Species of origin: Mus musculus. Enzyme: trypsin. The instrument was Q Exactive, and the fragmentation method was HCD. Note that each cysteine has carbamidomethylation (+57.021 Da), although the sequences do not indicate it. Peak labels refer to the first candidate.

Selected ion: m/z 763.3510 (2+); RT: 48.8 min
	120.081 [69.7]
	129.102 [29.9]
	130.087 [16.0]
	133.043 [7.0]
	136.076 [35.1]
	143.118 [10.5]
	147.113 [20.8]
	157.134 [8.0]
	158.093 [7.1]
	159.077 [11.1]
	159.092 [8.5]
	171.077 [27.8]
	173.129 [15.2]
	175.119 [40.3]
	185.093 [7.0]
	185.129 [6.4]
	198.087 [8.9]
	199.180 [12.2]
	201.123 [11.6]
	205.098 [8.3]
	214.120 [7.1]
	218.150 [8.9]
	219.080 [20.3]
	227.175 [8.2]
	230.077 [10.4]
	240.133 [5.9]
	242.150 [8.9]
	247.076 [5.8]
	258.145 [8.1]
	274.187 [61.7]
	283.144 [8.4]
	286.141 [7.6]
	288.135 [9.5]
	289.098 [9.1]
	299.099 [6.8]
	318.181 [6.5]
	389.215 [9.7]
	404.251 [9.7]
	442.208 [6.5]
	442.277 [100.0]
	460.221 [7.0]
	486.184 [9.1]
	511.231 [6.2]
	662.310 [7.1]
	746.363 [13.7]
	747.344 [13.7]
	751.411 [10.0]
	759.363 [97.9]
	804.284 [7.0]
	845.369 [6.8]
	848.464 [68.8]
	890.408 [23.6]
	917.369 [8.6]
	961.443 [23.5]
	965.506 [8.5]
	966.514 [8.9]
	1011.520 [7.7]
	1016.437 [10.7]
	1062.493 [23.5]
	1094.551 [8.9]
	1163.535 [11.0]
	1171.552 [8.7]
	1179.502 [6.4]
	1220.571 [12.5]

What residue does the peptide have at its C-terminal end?
The residue is arginine (R).

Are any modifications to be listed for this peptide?
The answer is no.

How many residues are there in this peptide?
15 residues long.

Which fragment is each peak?
175.119 y1 +R
274.187 y2 +V
389.215 y3 +D
662.310 y6 +GTD
759.363 y7 +P
890.408 y8 +M
961.443 y9 +A
1062.493 y10 +T
1163.535 y11 +T
1220.571 y12 +G
159.077 b2 +SA
158.093 y1-NH3
288.135 b3-H2O
486.184 int PGTDD
120.081 imm. F

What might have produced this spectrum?
* SAFGTTAMPGTDDVR: 99%